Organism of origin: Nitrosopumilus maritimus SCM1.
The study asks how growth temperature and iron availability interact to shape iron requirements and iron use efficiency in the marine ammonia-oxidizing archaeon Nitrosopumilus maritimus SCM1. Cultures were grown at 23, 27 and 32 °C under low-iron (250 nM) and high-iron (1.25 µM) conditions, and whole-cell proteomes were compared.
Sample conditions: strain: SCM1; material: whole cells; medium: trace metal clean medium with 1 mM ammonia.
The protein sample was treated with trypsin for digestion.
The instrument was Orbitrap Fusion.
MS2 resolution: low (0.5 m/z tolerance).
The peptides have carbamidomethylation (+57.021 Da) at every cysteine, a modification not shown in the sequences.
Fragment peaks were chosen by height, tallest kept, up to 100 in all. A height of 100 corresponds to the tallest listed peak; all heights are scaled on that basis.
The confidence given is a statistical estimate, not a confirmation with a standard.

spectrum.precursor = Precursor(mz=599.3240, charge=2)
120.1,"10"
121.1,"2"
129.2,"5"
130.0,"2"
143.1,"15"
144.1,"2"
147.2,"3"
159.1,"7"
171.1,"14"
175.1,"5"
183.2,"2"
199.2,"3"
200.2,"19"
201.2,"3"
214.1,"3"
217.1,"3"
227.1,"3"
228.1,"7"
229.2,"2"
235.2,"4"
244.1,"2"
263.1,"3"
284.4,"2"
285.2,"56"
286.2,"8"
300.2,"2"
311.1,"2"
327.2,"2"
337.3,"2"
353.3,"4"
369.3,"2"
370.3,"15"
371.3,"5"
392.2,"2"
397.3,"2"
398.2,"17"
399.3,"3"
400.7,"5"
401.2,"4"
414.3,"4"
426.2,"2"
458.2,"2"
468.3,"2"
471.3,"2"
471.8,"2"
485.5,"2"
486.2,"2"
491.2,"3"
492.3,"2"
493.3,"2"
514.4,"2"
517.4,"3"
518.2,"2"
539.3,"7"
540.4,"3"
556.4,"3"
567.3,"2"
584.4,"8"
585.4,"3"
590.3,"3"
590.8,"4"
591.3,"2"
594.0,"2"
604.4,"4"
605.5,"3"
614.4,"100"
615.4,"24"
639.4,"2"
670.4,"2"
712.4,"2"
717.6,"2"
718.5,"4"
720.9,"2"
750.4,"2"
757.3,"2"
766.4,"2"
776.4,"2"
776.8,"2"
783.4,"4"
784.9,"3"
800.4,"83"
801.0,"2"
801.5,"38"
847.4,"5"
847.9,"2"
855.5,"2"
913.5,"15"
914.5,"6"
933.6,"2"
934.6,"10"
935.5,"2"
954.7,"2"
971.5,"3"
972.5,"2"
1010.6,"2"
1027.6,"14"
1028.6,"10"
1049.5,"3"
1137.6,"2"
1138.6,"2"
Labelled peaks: 143.1 a2; 159.1 imm(W); 171.1 b2; 175.1 y1; 285.2 b3; 370.3 a4; 398.2 b4; 399.3 b4 13C; 517.4 y4; 556.4 a5; 567.3 b5-NH3; 584.4 b5; 585.4 b5 13C; 614.4 y5; 615.4 y5 13C; 783.4 y6-NH3; 800.4 y6; 913.5 y7; 914.5 y7 13C; 1010.6 y8-NH3; 1027.6 y8; 1028.6 y8 13C
Best hit: AVNIWPVNER
Reliability: almost certain
Modifications: none; Molecular formula: C54H84N16O15; Backbone bonds with an ion: 6 of 9; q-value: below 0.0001; Source protein: Methylphosphonate synthase (mpnS, A9A1T2); Protein positions: 63-72